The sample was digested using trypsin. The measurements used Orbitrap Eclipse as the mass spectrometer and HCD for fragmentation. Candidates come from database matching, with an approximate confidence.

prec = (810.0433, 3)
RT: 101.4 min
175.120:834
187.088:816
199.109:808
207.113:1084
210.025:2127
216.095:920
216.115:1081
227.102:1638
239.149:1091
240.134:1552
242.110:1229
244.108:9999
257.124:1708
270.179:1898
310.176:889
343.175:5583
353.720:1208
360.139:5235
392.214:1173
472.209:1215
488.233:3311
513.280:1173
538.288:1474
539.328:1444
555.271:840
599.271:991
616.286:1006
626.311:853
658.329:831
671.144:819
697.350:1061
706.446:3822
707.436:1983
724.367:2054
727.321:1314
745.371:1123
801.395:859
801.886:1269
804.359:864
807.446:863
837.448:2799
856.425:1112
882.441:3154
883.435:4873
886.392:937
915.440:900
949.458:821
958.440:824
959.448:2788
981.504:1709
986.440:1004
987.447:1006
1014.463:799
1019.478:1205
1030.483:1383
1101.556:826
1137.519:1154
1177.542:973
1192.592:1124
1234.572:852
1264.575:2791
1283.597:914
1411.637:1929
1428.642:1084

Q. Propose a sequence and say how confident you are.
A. GWVLGPNNYYSFASQQQKPED
Conf.: 99%

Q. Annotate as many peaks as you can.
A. b2 = 244.108; b3 = 343.175; y3 = 360.139; y4 = 488.233; y11 = 1264.575; y8 = 959.448; b7 = 724.367; int VLG = 270.179; y9 = 1030.483; y6-NH3 = 727.321; b5 = 513.280; a2 = 216.115; y5 = 616.286; y5-NH3 = 599.271; y10 = 1177.542; precursor-NH3+++ = 804.359; b11-NH3 = 1234.572; y16++ = 958.440

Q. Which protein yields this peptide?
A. 26S proteasome non-ATPase regulatory subunit 8 (Psmd8, A0A9J7GI07), residues 375 to 395; the same sequence is also encoded elsewhere (other genes: 2).

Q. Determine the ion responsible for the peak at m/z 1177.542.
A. m/z 1177.542: y10, the last 10 residues (FASQQQKPED), charge 1+.